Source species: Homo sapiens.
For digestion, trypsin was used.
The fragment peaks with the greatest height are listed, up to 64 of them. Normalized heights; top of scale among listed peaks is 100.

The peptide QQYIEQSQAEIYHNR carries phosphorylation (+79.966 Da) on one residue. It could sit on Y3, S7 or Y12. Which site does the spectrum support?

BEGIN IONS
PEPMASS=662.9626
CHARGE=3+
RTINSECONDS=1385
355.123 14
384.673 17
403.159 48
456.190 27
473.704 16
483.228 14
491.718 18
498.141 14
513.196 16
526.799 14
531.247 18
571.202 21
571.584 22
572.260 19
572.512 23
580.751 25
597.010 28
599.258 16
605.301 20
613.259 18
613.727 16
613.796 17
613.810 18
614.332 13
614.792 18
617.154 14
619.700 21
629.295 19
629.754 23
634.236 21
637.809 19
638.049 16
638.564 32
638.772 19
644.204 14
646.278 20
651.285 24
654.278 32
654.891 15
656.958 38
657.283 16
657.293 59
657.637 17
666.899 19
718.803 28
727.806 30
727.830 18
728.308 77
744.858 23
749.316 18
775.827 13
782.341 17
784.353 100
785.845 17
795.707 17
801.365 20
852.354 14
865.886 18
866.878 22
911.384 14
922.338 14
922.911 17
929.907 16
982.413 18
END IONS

Position of the modification: Y12. Written out: QQYIEQSQAEIY[Phospho]HNR. y6 2+ at 456.190, y7 2+ at 491.718 and y7 at 982.413 can be matched with the modification on Y12, but not with it on S7. The fragment evidence, y6 2+ at 456.190, y11 2+ at 727.806 and y12 2+ at 784.353, agrees with Y12 but not with Y3.

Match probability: 99%
Peaks accounted for: {"784.353": "y12 2+", "657.293": "precursor-H2O 3+ iso1", "403.159": "b3-NH3", "656.958": "precursor-H2O 3+", "654.278": "y10-H2O 2+", "727.806": "y11 2+", "718.803": "y11-H2O 2+", "456.190": "y6 2+", "491.718": "y7 2+", "865.886": "y13 2+", "982.413": "y7", "782.341": "y5", "657.283": "precursor-NH3 3+", "599.258": "y9 2+", "929.907": "y14 2+", "911.384": "y6", "775.827": "y12-NH3 2+"}